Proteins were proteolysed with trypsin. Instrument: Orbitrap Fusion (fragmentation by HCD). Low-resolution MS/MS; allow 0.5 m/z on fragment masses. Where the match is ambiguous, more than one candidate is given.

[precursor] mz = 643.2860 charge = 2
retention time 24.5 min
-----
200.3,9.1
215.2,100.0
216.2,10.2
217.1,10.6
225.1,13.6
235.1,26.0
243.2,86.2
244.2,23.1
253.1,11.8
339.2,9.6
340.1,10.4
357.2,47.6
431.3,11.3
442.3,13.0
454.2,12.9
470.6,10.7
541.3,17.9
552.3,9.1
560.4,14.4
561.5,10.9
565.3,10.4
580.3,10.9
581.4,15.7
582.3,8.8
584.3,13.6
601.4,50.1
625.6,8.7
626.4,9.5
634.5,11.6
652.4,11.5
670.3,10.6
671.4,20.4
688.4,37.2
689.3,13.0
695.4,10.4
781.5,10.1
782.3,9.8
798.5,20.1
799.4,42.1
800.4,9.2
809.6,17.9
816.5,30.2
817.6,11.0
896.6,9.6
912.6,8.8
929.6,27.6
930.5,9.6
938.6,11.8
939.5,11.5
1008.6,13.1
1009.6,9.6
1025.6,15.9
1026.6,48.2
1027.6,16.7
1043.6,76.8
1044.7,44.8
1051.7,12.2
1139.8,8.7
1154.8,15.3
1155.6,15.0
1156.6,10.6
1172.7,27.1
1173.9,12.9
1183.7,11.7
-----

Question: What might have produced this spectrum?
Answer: IENLQSHDNSE (confidence 99%)

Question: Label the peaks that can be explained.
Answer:
215.2  a2+
235.1  y2+
243.2  b2+
339.2  b3-H2O+
357.2  b3+
470.6  b4+
581.4  b5-NH3+
584.3  y5-NH3+
601.4  y5+
634.5  parent-H2O++
671.4  y6-NH3+
688.4  y6+
689.3  y6+ iso1
798.5  y7-H2O+
816.5  y7+
817.6  y7+ iso1
912.6  y8-NH3+
929.6  y8+
930.5  y8+ iso1
1025.6  y9-H2O+
1043.6  y9+
1044.7  y9+ iso1
1051.7  b9+
1172.7  y10+
1173.9  y10+ iso1